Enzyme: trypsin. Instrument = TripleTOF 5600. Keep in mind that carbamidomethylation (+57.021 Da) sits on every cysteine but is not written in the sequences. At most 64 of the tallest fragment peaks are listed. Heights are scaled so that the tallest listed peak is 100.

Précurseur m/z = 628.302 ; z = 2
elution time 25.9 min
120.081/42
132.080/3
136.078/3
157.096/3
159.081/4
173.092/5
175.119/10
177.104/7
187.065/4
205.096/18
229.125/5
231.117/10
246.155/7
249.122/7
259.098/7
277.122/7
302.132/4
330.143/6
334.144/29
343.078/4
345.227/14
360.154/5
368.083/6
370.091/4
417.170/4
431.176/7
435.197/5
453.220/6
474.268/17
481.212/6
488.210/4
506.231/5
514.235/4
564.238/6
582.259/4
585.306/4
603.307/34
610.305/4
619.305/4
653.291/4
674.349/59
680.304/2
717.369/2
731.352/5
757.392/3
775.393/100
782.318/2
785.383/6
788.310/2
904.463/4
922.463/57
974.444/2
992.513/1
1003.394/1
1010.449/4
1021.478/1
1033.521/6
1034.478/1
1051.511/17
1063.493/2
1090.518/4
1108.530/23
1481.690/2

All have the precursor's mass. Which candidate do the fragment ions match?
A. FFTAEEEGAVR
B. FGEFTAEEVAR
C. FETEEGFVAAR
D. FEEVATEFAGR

Answer B: FGEFTAEEVAR.

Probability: 99%
Fragment matches: 120.081 (immonium F) | 173.092 (internal TA) | 175.119 (y1) | 177.104 (a2) | 205.096 (b2) | 246.155 (y2) | 249.122 (internal FT) | 334.144 (b3) | 345.227 (y3) | 431.176 (internal TAEE) | 453.220 (y8-NH3++) | 474.268 (y4) | 481.212 (b4) | 564.238 (b5-H2O) | 582.259 (b5) | 585.306 (y5-H2O) | 603.307 (y5) | 619.305 (p-H2O++) | 653.291 (b6) | 674.349 (y6) | 757.392 (y7-H2O) | 775.393 (y7) | 904.463 (y8-H2O) | 922.463 (y8) | 1010.449 (b9) | 1034.478 (y9-NH3) | 1051.511 (y9) | 1063.493 (b10-H2O) | 1090.518 (y10-H2O) | 1108.530 (y10)